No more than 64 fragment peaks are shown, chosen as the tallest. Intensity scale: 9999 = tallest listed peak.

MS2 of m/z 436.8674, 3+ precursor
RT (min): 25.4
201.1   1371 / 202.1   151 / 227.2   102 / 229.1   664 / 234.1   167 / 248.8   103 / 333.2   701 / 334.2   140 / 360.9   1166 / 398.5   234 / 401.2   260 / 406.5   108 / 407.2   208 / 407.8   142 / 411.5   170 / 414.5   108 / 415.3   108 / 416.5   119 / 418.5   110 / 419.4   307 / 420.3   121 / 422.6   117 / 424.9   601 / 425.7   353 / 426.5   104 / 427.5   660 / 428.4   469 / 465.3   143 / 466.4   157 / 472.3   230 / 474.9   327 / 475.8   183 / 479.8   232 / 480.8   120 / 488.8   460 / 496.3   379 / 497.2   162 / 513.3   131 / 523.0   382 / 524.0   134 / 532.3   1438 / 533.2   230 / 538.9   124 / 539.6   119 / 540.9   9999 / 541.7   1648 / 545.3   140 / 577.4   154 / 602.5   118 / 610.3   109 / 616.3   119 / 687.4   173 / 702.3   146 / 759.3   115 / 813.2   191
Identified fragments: 540.9 is y9^2+ | 201.1 is a2 | 360.9 is y9^3+ | 333.2 is y3 | 229.1 is b2 | 488.8 is b8^2+ | 496.3 is y4 | 479.8 is b8-H2O^2+
Assignment: DIMHDSNYVSK
Chance of being right: 99%
Modifications: none; Elemental formula: C55H85N15O20S; Error: -0.9 ppm

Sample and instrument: The sample was sourced from Mus musculus. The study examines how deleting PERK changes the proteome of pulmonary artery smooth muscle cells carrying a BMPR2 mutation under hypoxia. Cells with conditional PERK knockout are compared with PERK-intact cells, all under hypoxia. Conditions of this sample: material: pulmonary artery smooth muscle cells; genotype: BMPR2 mutant, PERK conditional knockout; treatment: hypoxia. Proteolytic enzyme: trypsin. The instrument was Orbitrap Fusion ETD. Fragment tolerance: 0.5 m/z.